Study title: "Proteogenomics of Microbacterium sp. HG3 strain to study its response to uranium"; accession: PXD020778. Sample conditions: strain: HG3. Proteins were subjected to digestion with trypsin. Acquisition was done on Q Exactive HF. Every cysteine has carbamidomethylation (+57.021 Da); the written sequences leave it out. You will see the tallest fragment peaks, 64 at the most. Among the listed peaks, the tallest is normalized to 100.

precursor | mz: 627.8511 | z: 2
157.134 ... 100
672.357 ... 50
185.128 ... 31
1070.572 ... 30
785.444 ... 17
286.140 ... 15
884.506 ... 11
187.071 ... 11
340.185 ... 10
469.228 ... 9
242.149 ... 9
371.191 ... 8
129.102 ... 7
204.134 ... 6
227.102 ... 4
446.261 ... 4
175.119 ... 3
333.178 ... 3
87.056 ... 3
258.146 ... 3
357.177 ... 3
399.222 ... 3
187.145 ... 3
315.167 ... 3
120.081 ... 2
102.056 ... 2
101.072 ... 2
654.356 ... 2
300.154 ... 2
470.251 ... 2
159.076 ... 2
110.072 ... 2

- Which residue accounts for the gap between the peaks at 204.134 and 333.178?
  Gap 129.044: glutamine (Q) with deamidation, residue mass 129.043.

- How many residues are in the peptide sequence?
  Length: 12 residues.

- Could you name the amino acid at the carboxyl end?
  K (lysine).

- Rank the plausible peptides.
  {"AIGEVLPELQ[Deamidated]GK": "99%"}

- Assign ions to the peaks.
  102.056 is imm E, 129.102 is y1-H2O, 157.134 is a2, 159.076 is internal-GE-CO, 185.128 is b2, 187.071 is internal-GE, 204.134 is y2, 227.102 is internal-PE, 242.149 is b3, 286.140 is internal-GEV, 300.154 is internal-IGE, 315.167 is y3-H2O, 333.178 is y3, 340.185 is internal-LPE, 371.191 is b4, 399.222 is internal-IGEV, 446.261 is y4, 469.228 is internal-PELQ[Deamidated], 672.357 is y6, 785.444 is y7, 884.506 is y8, 1070.572 is y10